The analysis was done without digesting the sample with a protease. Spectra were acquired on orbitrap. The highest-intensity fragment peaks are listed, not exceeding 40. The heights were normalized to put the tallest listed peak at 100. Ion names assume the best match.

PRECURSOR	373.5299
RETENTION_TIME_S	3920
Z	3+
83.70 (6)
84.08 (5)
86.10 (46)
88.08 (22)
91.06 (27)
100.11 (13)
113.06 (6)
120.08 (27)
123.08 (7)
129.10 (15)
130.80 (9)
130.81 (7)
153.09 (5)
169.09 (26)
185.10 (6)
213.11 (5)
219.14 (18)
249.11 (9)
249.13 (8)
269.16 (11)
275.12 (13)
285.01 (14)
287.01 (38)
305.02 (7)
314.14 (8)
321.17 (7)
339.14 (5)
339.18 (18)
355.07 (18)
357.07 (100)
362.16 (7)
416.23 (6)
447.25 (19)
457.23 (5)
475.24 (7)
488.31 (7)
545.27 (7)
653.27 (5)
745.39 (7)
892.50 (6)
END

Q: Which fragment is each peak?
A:
269.16	y2 +HL
416.23	y3 +F
545.27	y4 +E
275.12	b2 +HH
362.16	b3 +S
475.24	b4 +L
457.23	b4-H2O
447.25	a4
86.10	imm L/I
120.08	imm F

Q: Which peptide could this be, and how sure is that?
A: HHSLVEFHL
Estimated confidence: near certain, 99%

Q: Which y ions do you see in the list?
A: y2, y3 and y4.

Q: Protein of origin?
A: Phospholipase A1 member A (PLA1A, Q53H76), residues 339 to 347.